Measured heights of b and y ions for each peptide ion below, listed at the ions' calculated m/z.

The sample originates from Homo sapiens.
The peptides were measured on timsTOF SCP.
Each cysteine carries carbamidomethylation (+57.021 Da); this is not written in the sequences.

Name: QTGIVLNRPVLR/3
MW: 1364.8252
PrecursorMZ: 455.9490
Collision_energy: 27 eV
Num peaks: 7
288.203 627 y2
434.280 731 y7^2
483.814 896 y8^2
484.324 725 y4
540.356 761 y9^2
568.867 700 y10^2
619.391 999 y11^2

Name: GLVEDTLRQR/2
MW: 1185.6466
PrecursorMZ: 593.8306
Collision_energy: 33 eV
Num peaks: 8
270.181 606 b3
303.178 358 y2
514.251 462 b5
572.363 999 y4
673.410 156 y5
884.484 450 b8
917.480 329 y7
1016.548 289 y8

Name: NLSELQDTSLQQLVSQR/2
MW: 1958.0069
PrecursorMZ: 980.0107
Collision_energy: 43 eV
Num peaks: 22
303.178 296 y2
390.210 999 y3
444.209 504 b4
489.278 637 y4
557.293 521 b5
602.362 120 y5
685.352 223 b6
730.421 450 y6
800.378 306 b7
858.479 487 y7
901.426 389 b8
971.563 287 y8
988.458 110 b9
1058.595 284 y9
1101.542 49 b10
1159.643 196 y10
1229.601 255 b11
1274.670 162 y11
1357.659 100 b12
1402.729 184 y12
1515.812 135 y13
1569.812 88 b14

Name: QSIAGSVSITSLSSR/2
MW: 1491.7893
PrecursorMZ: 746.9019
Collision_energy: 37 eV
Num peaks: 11
329.182 999 b3
457.241 405 b5
544.273 228 b6
549.299 474 y5
643.341 506 b7
650.347 310 y6
850.463 303 y8
949.531 538 y9
1031.537 341 b11
1093.585 455 y11
1277.706 266 y13

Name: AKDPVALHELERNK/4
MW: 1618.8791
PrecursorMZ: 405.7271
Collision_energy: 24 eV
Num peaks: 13
291.666 64 b6^2
315.166 735 b3
412.219 428 b4
463.246 999 y7^2
511.287 606 b5
519.788 357 y8^2
546.299 949 y4
604.841 264 y10^2
653.367 820 y11^2
659.383 628 y5
788.426 271 y6
925.485 400 y7
1038.569 464 y8

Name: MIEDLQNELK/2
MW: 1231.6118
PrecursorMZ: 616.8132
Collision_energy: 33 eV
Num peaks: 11
245.132 782 b2
260.197 480 y2
389.239 900 y3
489.201 526 b4
503.282 999 y4
602.285 565 b5
631.341 394 y5
744.425 256 y6
859.452 841 y7
988.495 473 y8
1101.579 315 y9

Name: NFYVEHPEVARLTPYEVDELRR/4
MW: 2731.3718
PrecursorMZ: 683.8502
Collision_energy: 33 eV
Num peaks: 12
262.119 490 b2
287.177 416 y4^2
425.182 546 b3
444.304 564 y3
524.250 980 b4
573.347 731 y4
688.374 999 y5
787.442 759 y6
790.352 916 b6
923.495 786 y15^2
972.021 185 y16^2
1145.045 537 b19^2

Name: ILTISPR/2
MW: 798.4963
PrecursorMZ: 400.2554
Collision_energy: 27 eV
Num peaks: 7
227.175 255 b2
272.172 608 y2
359.204 251 y3
472.288 408 y4
528.339 412 b5
573.336 999 y5
686.420 697 y6

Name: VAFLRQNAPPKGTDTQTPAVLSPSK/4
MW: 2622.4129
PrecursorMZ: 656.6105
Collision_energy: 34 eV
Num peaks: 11
331.198 471 y3
399.740 796 y8^2
418.230 585 y4
531.314 682 y5
630.382 731 y6
701.419 479 y7
798.472 926 y8
829.468 398 b7
899.520 666 y9
900.505 390 b8
913.481 999 b17^2

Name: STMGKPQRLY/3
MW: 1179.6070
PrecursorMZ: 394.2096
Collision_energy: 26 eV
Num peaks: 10
295.165 435 y2
338.692 512 y5^2
431.251 521 y7^2
451.266 383 y3
496.771 517 y8^2
547.295 426 y9^2
579.325 353 y4
676.378 999 y5
861.494 465 y7
992.535 241 y8

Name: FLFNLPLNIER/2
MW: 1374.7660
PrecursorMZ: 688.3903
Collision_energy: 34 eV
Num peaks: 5
408.228 828 b3
522.271 558 b4
741.425 558 y6
968.552 639 y8
1115.621 999 y9

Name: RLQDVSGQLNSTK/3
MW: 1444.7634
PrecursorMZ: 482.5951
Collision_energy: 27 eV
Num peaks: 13
335.193 450 y3
350.193 766 b6^2
398.251 544 b3
449.235 594 y4
513.278 999 b4
562.320 322 y5
612.346 555 b5
690.378 128 y6
699.378 122 b6
747.400 205 y7
756.400 361 b7
834.432 383 y8
884.458 361 b8

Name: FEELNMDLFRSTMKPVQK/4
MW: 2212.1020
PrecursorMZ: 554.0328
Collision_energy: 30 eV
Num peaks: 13
275.171 942 y2
406.161 338 b3
471.293 612 y4
599.388 379 y5
633.288 709 b5
667.884 999 y11^2
725.398 983 y12^2
730.428 290 y6
764.328 72 b6
790.918 774 y13^2
847.939 749 y14^2
879.355 161 b7
904.482 959 y15^2

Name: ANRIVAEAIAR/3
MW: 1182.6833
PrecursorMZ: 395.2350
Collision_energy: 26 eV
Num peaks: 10
342.188 679 b3
359.240 546 y3
413.233 617 b8^2
430.277 382 y4
455.272 539 b4
554.341 999 b5
625.378 788 b6
630.357 679 y6
729.425 437 y7
825.458 421 b8